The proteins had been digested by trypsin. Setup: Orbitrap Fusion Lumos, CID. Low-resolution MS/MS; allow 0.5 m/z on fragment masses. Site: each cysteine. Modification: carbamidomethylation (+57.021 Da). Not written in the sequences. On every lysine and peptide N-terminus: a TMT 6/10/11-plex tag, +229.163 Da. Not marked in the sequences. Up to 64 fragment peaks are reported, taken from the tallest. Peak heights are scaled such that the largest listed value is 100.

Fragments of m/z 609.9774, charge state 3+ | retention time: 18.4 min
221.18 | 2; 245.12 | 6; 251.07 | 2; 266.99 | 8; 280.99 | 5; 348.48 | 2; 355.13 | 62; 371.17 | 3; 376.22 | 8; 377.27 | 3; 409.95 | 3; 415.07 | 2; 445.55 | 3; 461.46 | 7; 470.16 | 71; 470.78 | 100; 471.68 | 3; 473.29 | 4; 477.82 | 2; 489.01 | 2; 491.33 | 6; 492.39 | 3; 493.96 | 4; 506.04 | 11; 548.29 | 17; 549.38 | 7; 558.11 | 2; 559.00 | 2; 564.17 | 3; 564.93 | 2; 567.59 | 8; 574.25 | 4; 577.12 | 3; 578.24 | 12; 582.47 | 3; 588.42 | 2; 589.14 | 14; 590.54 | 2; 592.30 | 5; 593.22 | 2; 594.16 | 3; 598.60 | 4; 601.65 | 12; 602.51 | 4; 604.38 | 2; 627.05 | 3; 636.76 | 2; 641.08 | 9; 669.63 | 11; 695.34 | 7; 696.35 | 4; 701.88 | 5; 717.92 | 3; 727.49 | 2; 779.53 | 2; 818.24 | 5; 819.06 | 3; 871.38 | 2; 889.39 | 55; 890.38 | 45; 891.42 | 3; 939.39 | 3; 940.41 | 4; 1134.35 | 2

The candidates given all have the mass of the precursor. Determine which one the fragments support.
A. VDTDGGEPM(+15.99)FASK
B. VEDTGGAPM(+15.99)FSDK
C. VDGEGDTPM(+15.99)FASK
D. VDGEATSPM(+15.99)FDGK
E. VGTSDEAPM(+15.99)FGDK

E, sequence VGTSDEAPM(+15.99)FGDK. Tally of matched b and y ions: 2 for A, 4 for B, 2 for C, 8 for D and 11 for E.

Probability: 0.99
Peak identities:
  376.22 y1
  470.16 y6^2
  473.29 y2-H2O
  491.33 y2
  492.39 y2 iso1
  506.04 y7^2
  548.29 y3
  549.38 y3 iso1
  574.25 b4
  641.08 b10^2
  669.63 b11^2
  695.34 y4
  871.38 b7-H2O
  889.39 b7
  939.39 y6